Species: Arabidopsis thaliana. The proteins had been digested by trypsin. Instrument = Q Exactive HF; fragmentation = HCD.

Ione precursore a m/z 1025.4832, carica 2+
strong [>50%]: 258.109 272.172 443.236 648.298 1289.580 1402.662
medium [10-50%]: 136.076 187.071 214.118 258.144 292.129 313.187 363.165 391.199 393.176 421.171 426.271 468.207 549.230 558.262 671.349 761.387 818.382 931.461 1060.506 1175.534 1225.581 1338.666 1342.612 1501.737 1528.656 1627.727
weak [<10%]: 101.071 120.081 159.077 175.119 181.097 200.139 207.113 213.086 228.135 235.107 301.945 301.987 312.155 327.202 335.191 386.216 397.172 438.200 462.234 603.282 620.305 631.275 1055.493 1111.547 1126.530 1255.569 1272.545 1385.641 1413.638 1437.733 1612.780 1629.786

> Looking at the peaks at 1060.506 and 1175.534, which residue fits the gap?
The distance between the peaks is 115.028, which fits the residue mass of aspartate (D), 115.027.

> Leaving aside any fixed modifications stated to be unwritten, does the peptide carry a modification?
Yes (oxidation on M12).

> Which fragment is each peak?
175.12 = y_1 +R, 272.17 = y_2 +P, 386.22 = y_3 +N, 443.24 = y_4 +G, 558.26 = y_5 +D, 671.35 = y_6 +L, 818.38 = y_7 +M[Oxidation], 931.46 = y_8 +L, 1060.51 = y_9 +E, 1175.53 = y_10 +D, 1289.58 = y_11 +N, 1402.66 = y_12 +I, 1501.74 = y_13 +V, 1629.79 = y_14 +Q, 187.07 = b_2 +DA, 258.11 = b_3 +A, 421.17 = b_4 +Y, 549.23 = b_5 +Q, 648.30 = b_6 +V, 761.39 = b_7 +I, 1225.58 = y_11-64, 1272.55 = y_11-17, 1338.67 = y_12-64, 1385.64 = y_12-17, 1437.73 = y_13-64, 631.28 = b_6-17, 159.08 = a_2, 393.18 = a_4, 620.31 = a_6, 200.14 = internal QV-28, 207.11 = internal AY-28, 228.14 = internal QV, 235.11 = internal AY, 292.13 = internal YQ, 327.20 = internal VIN, 363.17 = internal AYQ, 391.20 = internal YQV, 462.23 = internal AYQV, 101.07 = Q immonium, 136.08 = Y immonium

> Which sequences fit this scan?
DAAYQVINDELM[Oxidation]LDGNPR (confidence 0.99)

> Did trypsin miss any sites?
There are none.

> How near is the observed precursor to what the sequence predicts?
Calculated m/z 1025.4809 implies an error of +2.2 ppm.